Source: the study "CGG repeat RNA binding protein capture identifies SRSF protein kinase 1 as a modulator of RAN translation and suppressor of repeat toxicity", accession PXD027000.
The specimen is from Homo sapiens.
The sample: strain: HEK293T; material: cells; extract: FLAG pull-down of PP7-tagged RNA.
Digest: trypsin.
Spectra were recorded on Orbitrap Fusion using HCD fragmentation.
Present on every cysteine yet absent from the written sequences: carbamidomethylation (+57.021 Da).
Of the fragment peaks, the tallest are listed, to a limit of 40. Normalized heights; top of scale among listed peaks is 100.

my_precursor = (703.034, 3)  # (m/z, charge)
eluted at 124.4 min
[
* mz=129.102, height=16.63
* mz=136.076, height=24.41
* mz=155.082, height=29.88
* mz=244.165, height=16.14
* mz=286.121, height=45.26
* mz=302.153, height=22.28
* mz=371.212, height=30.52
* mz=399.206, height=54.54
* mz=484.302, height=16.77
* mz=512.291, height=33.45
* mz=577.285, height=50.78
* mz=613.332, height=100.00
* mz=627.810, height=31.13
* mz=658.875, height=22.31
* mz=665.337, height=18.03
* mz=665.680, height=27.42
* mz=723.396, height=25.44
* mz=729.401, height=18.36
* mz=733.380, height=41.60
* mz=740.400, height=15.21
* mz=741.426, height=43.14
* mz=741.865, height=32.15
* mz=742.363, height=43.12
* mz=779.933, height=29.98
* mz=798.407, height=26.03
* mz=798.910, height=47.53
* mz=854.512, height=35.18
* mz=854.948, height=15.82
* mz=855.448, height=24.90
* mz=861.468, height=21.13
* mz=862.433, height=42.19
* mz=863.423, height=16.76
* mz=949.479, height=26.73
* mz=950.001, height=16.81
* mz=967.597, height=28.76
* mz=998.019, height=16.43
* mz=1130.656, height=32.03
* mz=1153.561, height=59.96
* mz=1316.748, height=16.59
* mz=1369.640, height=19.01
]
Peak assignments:
| m/z | ion |
|---|---|
| 733.380 | y6 |
| 862.433 | y7 |
| 1153.561 | y10 |
| 577.285 | y10 2+ |
| 627.810 | y11 2+ |
| 1369.640 | y12 |
| 741.865 | y13 2+ |
| 798.407 | y14 2+ |
| 854.948 | y15 2+ |
| 665.337 | y18 3+ |
| 399.206 | b4 |
| 512.291 | b5 |
| 371.212 | a4 |
| 286.121 | int PGM |
| 302.153 | int GML |
| 742.363 | y13 2+ isotope |
| 798.910 | y14 2+ isotope |
| 855.448 | y15 2+ isotope |
Leading candidate: IPGMLIIDTPGHESFSNLR[Label:13C(6)15N(4)] (prob. 90%)
Calculated mass: 2106.0807 Da; Bond coverage: 9 of 18; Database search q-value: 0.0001; Species: Homo sapiens; Observed mass: 2106.080 Da